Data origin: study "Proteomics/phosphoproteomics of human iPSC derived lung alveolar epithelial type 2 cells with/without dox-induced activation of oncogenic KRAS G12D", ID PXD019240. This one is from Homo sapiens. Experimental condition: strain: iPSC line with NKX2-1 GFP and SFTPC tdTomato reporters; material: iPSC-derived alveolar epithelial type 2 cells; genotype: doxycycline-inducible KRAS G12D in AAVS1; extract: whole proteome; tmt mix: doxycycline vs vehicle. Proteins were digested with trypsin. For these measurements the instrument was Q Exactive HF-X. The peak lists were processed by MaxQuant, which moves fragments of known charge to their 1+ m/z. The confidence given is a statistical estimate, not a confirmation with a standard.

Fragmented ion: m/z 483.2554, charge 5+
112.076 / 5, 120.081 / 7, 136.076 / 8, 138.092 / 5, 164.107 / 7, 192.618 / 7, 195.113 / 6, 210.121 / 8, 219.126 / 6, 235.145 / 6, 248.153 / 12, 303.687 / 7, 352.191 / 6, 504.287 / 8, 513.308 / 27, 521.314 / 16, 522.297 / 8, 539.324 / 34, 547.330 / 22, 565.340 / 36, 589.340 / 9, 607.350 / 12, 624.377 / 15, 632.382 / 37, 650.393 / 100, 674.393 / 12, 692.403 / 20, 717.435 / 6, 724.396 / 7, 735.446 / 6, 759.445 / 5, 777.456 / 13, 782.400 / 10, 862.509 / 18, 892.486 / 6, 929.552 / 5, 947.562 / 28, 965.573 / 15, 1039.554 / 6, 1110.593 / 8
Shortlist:
* NK(tmt)DHPAFAPLYFPMELHR	75%
* something else	25%
Interpreted peaks: imm(F) at 120.08; imm(Y) at 136.08; b4 at 724.40; y6 at 782.40; b6 at 892.49; b7 at 1039.55; b8 at 1110.59